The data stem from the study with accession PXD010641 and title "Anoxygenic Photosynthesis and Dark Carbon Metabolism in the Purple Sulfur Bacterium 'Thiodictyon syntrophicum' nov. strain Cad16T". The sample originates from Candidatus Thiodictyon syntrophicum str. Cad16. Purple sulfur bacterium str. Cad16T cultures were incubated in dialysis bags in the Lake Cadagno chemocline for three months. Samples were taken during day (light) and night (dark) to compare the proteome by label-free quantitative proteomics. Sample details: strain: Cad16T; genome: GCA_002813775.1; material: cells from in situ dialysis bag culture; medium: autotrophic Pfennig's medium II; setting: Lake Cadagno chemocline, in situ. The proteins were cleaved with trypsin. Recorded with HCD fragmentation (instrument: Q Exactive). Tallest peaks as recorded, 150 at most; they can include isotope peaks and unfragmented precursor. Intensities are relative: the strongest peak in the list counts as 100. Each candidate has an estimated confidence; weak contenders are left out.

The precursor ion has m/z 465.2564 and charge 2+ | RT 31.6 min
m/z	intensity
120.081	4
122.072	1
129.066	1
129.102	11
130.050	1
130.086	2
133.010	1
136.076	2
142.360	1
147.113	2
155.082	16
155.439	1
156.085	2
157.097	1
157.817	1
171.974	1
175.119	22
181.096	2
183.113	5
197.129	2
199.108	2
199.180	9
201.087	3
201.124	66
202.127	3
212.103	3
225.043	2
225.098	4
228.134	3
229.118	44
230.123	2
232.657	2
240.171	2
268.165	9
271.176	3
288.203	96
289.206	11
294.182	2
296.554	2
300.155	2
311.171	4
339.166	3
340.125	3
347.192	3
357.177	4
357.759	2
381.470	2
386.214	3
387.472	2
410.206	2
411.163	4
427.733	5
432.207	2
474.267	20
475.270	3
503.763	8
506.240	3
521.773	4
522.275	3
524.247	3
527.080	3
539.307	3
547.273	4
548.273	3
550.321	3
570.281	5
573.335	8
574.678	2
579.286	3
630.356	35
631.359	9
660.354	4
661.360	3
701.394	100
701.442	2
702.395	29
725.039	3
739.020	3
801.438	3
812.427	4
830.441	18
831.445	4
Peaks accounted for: 175.119 y1 +R, 288.203 y2 +L, 474.267 y4 +AD, 573.335 y5 +V, 630.356 y6 +G, 701.394 y7 +A, 830.441 y8 +E, 229.118 b2 +VE, 300.155 b3 +A, 357.177 b4 +G, 271.176 y2-17, 812.427 y8-18, 339.166 b4-18, 201.124 a2, 129.066 internal AG, 129.102 internal GV-28, 157.097 internal GV, 201.087 internal EA, 228.134 internal AGV, 202.127 a2 isotope, 230.123 b2 isotope, 289.206 y2 isotope, 475.270 y4 isotope, 631.359 y6 isotope, 702.395 y7 isotope, 831.445 y8 isotope
Plausible peptides:
1. VEAGVADLR, probability 0.99
Mass error: +0.5 ppm | Explained intensity: 74% | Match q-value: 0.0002 | Protein: General stress protein CsbD (THSYN_29615, A0A2K8UHU7) | Observed mass: 928.498 Da | Residues the ladder does not order: A6-D7